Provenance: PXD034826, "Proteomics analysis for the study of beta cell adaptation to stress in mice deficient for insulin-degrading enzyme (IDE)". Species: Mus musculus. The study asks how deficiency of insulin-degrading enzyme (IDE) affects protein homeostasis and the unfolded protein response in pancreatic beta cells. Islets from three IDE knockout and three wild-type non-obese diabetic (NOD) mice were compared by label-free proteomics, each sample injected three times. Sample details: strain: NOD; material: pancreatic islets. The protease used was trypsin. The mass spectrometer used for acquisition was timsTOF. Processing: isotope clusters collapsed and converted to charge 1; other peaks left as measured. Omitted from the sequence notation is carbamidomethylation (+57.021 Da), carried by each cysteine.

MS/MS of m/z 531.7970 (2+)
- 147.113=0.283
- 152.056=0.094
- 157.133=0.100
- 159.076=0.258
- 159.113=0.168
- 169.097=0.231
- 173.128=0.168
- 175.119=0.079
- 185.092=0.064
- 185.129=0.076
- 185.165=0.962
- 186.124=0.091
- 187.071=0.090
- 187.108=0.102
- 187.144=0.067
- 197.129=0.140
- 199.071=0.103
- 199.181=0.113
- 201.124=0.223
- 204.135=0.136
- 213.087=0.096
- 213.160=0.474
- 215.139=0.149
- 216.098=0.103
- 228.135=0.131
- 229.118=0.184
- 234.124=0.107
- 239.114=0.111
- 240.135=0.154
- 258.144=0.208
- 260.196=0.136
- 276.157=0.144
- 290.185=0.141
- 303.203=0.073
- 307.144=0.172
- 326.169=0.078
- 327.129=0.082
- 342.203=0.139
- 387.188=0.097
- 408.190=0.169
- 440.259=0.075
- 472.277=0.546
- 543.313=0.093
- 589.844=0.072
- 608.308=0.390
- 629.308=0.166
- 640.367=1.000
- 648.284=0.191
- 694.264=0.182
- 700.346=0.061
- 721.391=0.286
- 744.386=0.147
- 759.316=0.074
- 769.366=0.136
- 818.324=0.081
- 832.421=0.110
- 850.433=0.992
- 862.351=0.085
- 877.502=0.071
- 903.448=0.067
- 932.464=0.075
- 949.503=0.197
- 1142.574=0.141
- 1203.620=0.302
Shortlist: {"LVELANFEK": "99%"}
Elemental formula: C49H79N11O15; Calculated mass: 1061.5757 Da; Precursor error: +3.5 ppm; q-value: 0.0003; Measured neutral mass: 1061.579 Da; Stretches of unproven order: A5-N6
Interpreted peaks: y1+ (147.113); y2+ (276.157); y5+ (608.308); y6+ (721.391); y7+ (850.433); y8+ (949.503); b2+ (213.160); b3+ (342.203); b6+ (640.367); y2-H2O+ (258.144); y7-H2O+ (832.421); y8-NH3+ (932.464); a2+ (185.165); int. LA-CO (157.133); int. LA (185.129); int. VE-CO (201.124); int. VE (229.118)